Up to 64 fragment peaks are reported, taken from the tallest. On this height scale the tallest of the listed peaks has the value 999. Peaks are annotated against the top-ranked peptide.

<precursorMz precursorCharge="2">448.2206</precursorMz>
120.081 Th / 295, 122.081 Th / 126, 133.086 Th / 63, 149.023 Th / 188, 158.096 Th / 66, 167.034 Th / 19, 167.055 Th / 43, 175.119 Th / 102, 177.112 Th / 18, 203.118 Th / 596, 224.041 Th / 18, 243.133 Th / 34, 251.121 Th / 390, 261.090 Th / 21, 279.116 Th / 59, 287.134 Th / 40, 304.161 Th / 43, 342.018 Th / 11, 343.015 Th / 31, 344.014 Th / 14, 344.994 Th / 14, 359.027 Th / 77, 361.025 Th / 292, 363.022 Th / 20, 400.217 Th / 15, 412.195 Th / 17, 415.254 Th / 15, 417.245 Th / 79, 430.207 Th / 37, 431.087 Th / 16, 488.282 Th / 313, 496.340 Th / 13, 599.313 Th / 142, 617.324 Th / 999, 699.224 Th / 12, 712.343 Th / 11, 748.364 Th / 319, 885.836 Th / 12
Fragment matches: {"617.324": "y5", "251.121": "a2", "748.364": "y6", "488.282": "y4", "120.081": "imm(F)", "599.313": "y5-H2O", "175.119": "y1", "417.245": "y3", "279.116": "b2", "304.161": "y2", "287.134": "y2-NH3", "243.133": "int LE", "261.090": "int ME", "400.217": "y3-NH3"}
Best hit: FMEALER
Confidence in the match: 0.99
Mods: none
Monoisotopic mass: 894.4269 Da
Error: -0.3 ppm
Cleavages seen: 6 of 6
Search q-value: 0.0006
Protein's organism: Spironucleus salmonicida
Precursor neutral mass: 894.427 Da
Order not shown by the fragments: none

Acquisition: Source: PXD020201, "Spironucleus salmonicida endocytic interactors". Biological source: Spironucleus salmonicida. Experimental condition: extract: native anti-HA co-immunoprecipitation eluate. The proteins had been digested by trypsin. MS used: Orbitrap Fusion Lumos.